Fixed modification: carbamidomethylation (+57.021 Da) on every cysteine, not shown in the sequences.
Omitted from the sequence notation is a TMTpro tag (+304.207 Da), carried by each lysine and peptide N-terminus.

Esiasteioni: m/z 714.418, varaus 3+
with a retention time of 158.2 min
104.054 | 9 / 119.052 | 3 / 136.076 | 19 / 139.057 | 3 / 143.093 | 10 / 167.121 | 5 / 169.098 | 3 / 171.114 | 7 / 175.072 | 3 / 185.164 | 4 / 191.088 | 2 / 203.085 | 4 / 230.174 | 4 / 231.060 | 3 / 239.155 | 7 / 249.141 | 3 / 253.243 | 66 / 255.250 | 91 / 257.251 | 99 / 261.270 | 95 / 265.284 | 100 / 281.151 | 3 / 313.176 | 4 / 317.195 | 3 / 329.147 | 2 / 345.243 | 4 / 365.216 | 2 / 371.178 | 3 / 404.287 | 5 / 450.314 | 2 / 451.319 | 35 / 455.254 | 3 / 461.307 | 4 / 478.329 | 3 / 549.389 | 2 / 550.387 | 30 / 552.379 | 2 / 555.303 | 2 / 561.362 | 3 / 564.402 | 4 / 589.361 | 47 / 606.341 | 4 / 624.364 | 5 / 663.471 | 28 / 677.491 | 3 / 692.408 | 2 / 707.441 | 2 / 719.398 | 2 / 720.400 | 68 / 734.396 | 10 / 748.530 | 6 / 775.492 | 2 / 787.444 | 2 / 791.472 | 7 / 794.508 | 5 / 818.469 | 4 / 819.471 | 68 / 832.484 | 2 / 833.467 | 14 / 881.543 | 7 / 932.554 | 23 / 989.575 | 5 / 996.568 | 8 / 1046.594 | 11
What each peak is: 451.319 (y1 +K) | 550.387 (y2 +V) | 663.471 (y3 +L) | 794.508 (y4 +M) | 881.543 (y5 +S) | 996.568 (y6 +D) | 461.307 (b2 +VG) | 589.361 (b3 +Q) | 720.400 (b4 +M) | 819.471 (b5 +V) | 932.554 (b6 +I) | 989.575 (b7 +G) | 1046.594 (b8 +G) | 561.362 (a3) | 692.408 (a4) | 791.472 (a5) | 329.147 (GGVD internal) | 104.054 (Imm-M)
Likeliest peptide: VGQMVIGGVDSMLVK (prob. 99%)
Mods: only the fixed ones; Monoisotopic mass: 2140.2245 Da; Cleavages seen: 13 of 14; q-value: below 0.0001; Precursor neutral mass: 2140.232 Da

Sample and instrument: Sample: Cricetulus griseus. Experimental condition: run type: fraction series; strain: CHO-K1 GS; material: cells; extract: tryptic peptides, high pH reversed-phase fraction; fraction: fraction 4. Proteolysis: trypsin. MS instrument: timsTOF Pro.